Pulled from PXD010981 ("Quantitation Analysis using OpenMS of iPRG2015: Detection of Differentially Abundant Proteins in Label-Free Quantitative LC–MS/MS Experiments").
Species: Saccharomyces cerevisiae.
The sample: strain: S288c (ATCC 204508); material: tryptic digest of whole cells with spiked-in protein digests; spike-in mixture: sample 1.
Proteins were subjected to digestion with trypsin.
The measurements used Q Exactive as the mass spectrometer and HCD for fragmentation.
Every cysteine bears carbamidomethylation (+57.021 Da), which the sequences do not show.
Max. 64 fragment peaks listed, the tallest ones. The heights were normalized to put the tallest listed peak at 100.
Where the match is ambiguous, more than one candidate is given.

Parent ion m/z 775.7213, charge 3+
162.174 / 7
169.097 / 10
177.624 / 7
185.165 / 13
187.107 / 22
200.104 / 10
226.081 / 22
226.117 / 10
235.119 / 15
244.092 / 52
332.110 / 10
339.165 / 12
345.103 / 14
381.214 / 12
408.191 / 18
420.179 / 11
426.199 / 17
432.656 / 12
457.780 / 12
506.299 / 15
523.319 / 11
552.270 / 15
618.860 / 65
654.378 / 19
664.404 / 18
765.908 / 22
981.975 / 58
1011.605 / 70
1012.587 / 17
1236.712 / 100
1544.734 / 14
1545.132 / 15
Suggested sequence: ENLSVMDNDAPGAPHLAVLSFK (prob. 90%)
Formula: C102H161N27O33S; Calculated monoisotopic mass: 2324.1471 Da; Intensity explained: 67%; Bonds covered: 7 of 21; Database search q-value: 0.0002; Taxon: Saccharomyces cerevisiae
Peaks accounted for:
169.097: AP internal
187.107: SV internal
226.081: b2-H2O
226.117: APG internal
235.119: PH internal
244.092: b2
339.165: b3-H2O
345.103: DND internal
381.214: y3
426.199: b4-H2O
457.780: y8++
506.299: y9++
618.860: y12++
654.378: y13++
664.404: y6
1011.605: y9
1236.712: y12